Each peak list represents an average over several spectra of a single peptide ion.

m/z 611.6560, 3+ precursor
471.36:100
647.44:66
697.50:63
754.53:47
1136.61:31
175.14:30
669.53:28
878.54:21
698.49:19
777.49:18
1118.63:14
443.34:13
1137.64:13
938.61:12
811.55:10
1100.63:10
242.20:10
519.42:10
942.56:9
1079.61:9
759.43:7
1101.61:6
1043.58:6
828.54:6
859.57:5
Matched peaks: 175.14: y(1); 647.44: y(5); 1079.61: y(9); 1136.61: y(10); 471.36: b(4); 697.50: b(6); 754.53: b(7); 759.43: y(6)-NH3; 859.57: y(7)-H2O; 1118.63: y(10)-H2O; 938.61: b(9)-H2O; 443.34: a(4); 669.53: a(6); 698.49: b(6) isotope; 1137.64: y(10) isotope
Rank 1: RANEIIGTTTEELVMR
Estimated confidence: 90%
Calculated mass: 1831.9462 Da | Explained intensity: 81% | Order not shown by the fragments: R1-E4, T8-E11, E12-M15

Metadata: Taxonomy: Zea mays. Fragmentation: HCD. Fragment tolerance: 0.5 m/z.